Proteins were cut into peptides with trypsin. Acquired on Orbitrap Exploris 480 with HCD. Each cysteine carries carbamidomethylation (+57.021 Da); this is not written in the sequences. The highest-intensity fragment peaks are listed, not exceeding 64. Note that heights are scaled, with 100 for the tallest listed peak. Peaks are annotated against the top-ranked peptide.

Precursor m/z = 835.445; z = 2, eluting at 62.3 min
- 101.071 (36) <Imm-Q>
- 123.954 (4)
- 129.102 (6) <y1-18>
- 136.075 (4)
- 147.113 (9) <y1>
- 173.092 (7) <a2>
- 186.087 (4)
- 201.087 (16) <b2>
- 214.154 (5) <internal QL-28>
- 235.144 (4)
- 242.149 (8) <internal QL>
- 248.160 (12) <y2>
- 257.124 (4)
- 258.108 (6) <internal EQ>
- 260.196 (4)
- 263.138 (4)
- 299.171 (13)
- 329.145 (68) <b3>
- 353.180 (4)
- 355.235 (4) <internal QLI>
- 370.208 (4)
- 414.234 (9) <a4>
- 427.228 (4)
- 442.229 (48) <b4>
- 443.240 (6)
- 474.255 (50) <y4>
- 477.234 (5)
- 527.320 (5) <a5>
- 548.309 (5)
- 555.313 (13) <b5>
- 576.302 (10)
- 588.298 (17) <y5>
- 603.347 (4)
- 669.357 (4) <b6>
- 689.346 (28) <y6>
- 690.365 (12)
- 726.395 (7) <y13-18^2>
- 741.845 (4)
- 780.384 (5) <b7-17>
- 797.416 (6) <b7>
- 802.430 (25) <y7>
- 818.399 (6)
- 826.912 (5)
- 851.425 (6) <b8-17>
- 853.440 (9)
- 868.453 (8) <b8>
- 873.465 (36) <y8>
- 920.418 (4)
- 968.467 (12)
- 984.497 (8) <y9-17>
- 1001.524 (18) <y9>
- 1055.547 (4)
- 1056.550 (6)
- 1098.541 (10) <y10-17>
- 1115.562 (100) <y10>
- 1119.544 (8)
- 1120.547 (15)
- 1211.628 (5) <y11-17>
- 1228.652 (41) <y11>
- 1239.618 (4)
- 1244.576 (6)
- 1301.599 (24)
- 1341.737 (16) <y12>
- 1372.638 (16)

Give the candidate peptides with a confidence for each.
1) AEQLINQALTNPETK 99%
Probable second peptide in the scan: IGQAGEFDYSGSQALK (2+, m/z 835.90): 260.196 [y2], 299.171 [b3], 370.208 [b4], 427.228 [b5], 603.347 [y6], 853.440 [y8], 968.467 [y9], 1244.576 [y11], 1301.599 [y12], 1372.638 [y13]